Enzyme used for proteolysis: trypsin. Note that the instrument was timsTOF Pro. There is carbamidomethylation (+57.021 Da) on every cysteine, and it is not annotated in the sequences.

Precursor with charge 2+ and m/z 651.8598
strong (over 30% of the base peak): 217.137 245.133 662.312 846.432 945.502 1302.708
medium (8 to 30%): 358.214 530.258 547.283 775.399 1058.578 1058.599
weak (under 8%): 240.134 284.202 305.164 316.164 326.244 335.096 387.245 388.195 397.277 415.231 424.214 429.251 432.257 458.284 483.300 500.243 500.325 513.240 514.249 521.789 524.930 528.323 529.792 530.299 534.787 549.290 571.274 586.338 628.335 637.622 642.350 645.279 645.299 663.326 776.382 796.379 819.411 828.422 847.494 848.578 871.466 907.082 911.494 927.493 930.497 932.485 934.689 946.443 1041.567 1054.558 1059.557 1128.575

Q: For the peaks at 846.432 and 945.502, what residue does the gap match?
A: The gap equals 99.070 and corresponds to valine (V), which has a residue mass of 99.068.

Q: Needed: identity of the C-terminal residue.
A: K, that is, lysine.

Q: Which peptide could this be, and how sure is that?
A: MLIVALDDREK
Probability: 99%
Competing matches: none close

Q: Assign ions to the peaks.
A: 432.257 y3 | 547.283 y4 | 662.312 y5 | 775.399 y6 | 388.195 y6^2+ | 846.432 y7 | 945.502 y8 | 1058.578 y9 | 529.792 y9^2+ | 586.338 y10^2+ | 245.133 b2 | 358.214 b3 | 528.323 b5 | 871.466 b8 | 415.231 y3-NH3 | 530.258 y4-NH3 | 645.279 y5-NH3 | 828.422 y7-H2O | 927.493 y8-H2O | 1041.567 y9-NH3 | 217.137 a2 | 500.325 a5 | 1302.708 prec | 326.244 int(LIV) | 500.243 int(LDDR)

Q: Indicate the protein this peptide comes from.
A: Glutathione-regulated potassium-efflux system protein kefB (kefB, A0A0H3C409), residues 481 to 491.

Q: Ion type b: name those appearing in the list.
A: b2, b3, b5 and b8.

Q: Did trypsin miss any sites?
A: 1 found, after R9.

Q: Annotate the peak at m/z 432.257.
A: What appears at m/z 432.257 is y3, namely the last 3 residues (REK), charge 1+.